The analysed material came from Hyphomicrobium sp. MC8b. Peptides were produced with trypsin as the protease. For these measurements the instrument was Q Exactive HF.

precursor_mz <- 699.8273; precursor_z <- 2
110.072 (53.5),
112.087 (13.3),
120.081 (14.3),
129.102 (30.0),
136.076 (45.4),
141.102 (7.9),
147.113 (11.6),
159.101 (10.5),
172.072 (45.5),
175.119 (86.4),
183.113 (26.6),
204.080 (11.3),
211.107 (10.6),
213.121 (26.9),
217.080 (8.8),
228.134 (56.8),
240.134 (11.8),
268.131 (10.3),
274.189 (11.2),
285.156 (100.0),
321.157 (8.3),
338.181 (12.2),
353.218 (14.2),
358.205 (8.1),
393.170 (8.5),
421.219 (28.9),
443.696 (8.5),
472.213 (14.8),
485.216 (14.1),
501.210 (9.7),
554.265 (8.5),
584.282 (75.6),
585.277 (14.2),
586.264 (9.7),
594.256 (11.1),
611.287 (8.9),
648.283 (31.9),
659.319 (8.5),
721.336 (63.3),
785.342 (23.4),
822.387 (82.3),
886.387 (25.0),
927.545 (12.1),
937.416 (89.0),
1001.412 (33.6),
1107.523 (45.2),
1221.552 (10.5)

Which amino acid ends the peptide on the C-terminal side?
It is arginine (R).

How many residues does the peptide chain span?
A total of 11 residues.

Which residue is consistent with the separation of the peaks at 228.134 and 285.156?
The interval measures 57.022 and matches glycine (G), residue mass 57.021.

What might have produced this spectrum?
#1 INGLDTHYM[Oxidation]YR | very strong

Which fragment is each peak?
b_3 at 285.16 | y_7-CH4SO at 937.42 | y_1 at 175.12 | y_6-CH4SO at 822.39 | y_4-CH4SO at 584.28 | y_5-CH4SO at 721.34 | b_2 at 228.13 | immonium H at 110.07 | int NG at 172.07 | immonium Y at 136.08 | y_9-CH4SO at 1107.52 | y_7 at 1001.41 | y_4 at 648.28 | y_3-CH4SO at 421.22 | y_6 at 886.39 | y_5 at 785.34 | y_3 at 485.22 | immonium R-NH3 at 112.09 | y_2 at 338.18 | b_2-NH3 at 211.11 | b_3-NH3 at 268.13 | y_9++ at 586.26 | y_7++ at 501.21 | int DT at 217.08 | y_6++ at 443.70 | y_9-CH4SO++ at 554.27 | y_5++ at 393.17 | y_2-NH3 at 321.16

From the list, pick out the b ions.
b2 and b3.

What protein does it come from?
Beta-methylmalyl-CoA/L-malyl-CoA lyase (SAMN04488557_3113, A0A1I7NRV7, Hyphomicrobium facile), residues 79 to 89; it is shared, with other genes numbering 1.

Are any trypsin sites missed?
No site was missed.